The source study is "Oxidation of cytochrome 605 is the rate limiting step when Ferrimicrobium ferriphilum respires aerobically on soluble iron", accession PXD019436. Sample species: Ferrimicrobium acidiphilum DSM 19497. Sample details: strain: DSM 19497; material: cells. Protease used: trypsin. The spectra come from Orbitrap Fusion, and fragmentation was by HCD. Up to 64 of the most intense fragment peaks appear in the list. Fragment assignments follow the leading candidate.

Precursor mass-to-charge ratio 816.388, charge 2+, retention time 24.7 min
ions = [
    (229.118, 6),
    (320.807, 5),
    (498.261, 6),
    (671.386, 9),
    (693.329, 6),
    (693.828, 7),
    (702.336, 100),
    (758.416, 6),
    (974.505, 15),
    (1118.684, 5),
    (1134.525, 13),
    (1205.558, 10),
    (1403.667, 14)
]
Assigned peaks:
| m/z | ion |
|---|---|
| 671.386 | y7 |
| 758.416 | y8 |
| 974.505 | y10 |
| 1134.525 | y11 |
| 1205.558 | y12 |
| 1403.667 | y14 |
| 702.336 | y14++ |
| 229.118 | b2 |
| 498.261 | b5 |
| 693.329 | y14-H2O++ |
| 693.828 | y14-NH3++ |
First choice: VEPTAC(cam)TDSPATGLGR
Chance of being right: 90%
Mods: carbamidomethylation on C6 | Formula: C66H110N20O26S | Bond coverage: 6 of 15 | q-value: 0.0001 | Protein's organism: Ferrimicrobium acidiphilum | Measured neutral mass: 1630.761 Da